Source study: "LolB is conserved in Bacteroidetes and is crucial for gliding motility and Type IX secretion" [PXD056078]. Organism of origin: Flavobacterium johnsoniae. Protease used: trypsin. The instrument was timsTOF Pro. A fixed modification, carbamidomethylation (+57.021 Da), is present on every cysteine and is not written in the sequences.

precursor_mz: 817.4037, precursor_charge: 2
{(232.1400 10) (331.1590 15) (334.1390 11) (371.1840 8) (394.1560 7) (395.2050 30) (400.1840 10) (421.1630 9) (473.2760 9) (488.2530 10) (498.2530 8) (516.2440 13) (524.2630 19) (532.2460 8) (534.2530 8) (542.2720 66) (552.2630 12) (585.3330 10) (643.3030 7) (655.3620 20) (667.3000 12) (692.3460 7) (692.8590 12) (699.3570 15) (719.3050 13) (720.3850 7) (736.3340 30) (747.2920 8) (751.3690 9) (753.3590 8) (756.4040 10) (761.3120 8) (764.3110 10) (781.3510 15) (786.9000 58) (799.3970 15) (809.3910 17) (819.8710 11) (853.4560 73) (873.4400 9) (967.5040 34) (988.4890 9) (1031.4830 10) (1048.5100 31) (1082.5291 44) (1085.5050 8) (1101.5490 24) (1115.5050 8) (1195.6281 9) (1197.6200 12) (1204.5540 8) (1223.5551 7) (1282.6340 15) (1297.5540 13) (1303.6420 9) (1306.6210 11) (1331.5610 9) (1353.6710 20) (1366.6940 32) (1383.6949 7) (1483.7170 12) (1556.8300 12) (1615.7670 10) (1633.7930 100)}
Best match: YSTSLDNPTLFYGR
Estimated probability: 0.99
Not ruled out: none in contention
Chemical formula: C74H108N18O24
Theoretical neutral mass: 1632.7784 Da
Mass error: +8.8 ppm
Intensity explained: 47%
Stretches of unproven order: Y1-S2, G13-R14
Labelled peaks: 232.14: y(2) | 334.14: b(3)-H2O | 395.21: y(3) | 524.26: y(4)-H2O | 534.25: b(5)-H2O | 542.27: y(4) | 552.26: b(5) | 655.36: y(5) | 667.30: b(6) | 692.35: y(12)++ | 756.40: y(6) | 764.31: b(7)-NH3 | 781.35: b(7) | 853.46: y(7) | 967.50: y(8) | 1082.53: y(9) | 1195.63: y(10) | 1282.63: y(11) | 1383.69: y(12) | 1633.79: p